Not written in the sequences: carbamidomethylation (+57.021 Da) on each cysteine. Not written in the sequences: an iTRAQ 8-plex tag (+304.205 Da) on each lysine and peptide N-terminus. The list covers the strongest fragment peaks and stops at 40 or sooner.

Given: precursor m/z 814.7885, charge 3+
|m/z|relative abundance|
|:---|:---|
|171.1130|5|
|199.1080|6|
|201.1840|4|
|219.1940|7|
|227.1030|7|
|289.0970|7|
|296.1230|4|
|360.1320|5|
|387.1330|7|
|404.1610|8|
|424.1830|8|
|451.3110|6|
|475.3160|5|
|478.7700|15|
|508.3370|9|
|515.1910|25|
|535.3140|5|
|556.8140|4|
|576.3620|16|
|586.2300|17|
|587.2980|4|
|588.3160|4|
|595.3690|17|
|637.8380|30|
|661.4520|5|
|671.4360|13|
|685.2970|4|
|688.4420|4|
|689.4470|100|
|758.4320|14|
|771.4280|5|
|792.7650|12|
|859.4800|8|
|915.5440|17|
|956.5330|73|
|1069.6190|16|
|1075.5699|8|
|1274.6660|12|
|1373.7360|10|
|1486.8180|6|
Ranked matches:
  GLTIPECQAVLPTYSGK: 0.99
Mods: only the fixed ones
Chemical formula: C95[13C]14H180N26[15N]2O32S
Calculated mass: 2441.3450 Da
Bonds covered: 12 of 16
Protein: Citrate synthase (PHATRDRAFT_30145, B7G9P5)
Residues the ladder does not order: G1-L2, P5-E6, Q8-A9, G16-K17
Assignments: 171.1130 AV internal, 199.1080 PT internal, 227.1030 PE internal, 289.0970 CQ internal, 360.1320 CQA internal, 387.1330 PEC internal, 475.3160 b2, 478.7700 y6++, 508.3370 y2, 515.1910 PECQ internal, 535.3140 y7++, 576.3620 b3, 586.2300 PECQA internal, 595.3690 y3, 661.4520 a4, 671.4360 b4-H2O, 685.2970 PECQAV internal, 689.4470 b4, 758.4320 y4, 859.4800 y5, 915.5440 b6, 956.5330 y6, 1069.6190 y7, 1075.5699 b7, 1274.6660 b9, 1373.7360 b10, 1486.8180 b11

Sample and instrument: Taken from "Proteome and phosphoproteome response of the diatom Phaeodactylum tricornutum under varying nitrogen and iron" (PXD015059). The specimen is from Phaeodactylum tricornutum. Conditions of this sample: material: cells. enzyme=trypsin. Mass spectrometer used: LTQ Orbitrap Velos.